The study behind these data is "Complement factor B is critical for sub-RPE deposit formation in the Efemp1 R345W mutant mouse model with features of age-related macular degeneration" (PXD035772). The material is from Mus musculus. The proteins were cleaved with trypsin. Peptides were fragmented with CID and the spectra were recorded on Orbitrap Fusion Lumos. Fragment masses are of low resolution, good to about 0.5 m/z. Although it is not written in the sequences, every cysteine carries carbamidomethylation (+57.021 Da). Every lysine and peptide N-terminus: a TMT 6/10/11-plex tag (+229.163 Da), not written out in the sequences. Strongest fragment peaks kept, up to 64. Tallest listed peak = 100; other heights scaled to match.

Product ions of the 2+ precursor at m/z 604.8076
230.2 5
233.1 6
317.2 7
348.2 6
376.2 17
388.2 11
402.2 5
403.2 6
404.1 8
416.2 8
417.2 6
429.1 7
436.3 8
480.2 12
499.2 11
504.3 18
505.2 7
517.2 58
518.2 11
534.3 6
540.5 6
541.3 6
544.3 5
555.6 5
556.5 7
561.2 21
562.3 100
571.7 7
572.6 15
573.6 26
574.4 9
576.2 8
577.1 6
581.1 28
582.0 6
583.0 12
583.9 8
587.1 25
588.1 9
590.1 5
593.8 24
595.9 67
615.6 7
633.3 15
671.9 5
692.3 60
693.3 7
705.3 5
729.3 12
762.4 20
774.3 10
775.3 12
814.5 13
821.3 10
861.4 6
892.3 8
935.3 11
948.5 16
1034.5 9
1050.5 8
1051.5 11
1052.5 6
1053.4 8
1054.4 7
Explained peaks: 317.2 (b1), 388.2 (y3), 480.2 (b2), 499.2 (y4-H2O), 517.2 (y4), 518.2 (y4 isotope), 595.9 (parent-H2O++), 692.3 (b4), 693.3 (b4 isotope), 729.3 (y6), 821.3 (b5), 892.3 (y7), 935.3 (b6), 1034.5 (b7)
Top hit: SYPDENVR
Conf.: 99%
Formula: C49[13C]4H82N13[15N]O18
Monoisotopic mass: 1207.6036 Da
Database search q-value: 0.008
From protein: Expressed sequence AI182371 (AI182371, A2AS37)
Position in protein: 66-73
Taxon: Mus musculus
Precursor neutral mass: 1207.601 Da
Residues whose order the peaks leave open: P3-D4